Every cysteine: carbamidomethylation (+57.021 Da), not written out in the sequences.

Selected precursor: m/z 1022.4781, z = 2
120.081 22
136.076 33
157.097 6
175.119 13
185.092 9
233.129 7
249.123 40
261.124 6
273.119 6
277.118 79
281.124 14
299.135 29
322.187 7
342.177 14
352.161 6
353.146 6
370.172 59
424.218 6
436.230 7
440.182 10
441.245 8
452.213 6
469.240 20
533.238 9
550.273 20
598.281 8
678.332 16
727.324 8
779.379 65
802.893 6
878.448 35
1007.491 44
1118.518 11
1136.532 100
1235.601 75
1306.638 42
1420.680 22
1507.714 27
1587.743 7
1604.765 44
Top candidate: FEYPSNAVEEVTQNNFR, 99%
Mods: none | Chemical formula: C90H130N24O31 | Calculated mass: 2042.9334 Da | Error: +4.0 ppm | Explained intensity: 93% | Bond coverage: 15 of 16 | Species: Homo sapiens | Measured neutral mass: 2042.942 Da
Explained peaks:
1136.532,y9
277.118,b2
1235.601,y10
779.379,y6
370.172,internal PSNA
1007.491,y8
1604.765,y14
1306.638,y11
249.123,a2
878.448,y7
136.076,immonium Y
299.135,internal PSN
1507.714,y13
120.081,immonium F
1420.680,y12
469.240,internal PSNAV
550.273,y4
678.332,y5
281.124,internal PSN-H2O
175.119,y1
1118.518,y9-H2O
440.182,b3
185.092,internal PS
598.281,internal PSNAVE
1587.743,y14-NH3
436.230,y3
233.129,internal YP-CO
322.187,y2
157.097,internal PS-CO
802.893,y14++
261.124,internal YP
273.119,internal SNA

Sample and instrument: The sample was taken from Homo sapiens. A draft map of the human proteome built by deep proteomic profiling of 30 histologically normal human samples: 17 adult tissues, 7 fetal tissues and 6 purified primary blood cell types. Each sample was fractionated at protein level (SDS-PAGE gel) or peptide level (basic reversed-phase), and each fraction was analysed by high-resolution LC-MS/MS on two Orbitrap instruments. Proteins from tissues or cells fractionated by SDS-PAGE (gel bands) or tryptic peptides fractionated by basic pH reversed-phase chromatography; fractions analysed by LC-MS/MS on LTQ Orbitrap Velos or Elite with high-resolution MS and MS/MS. MS2 fragmentation method: HCD.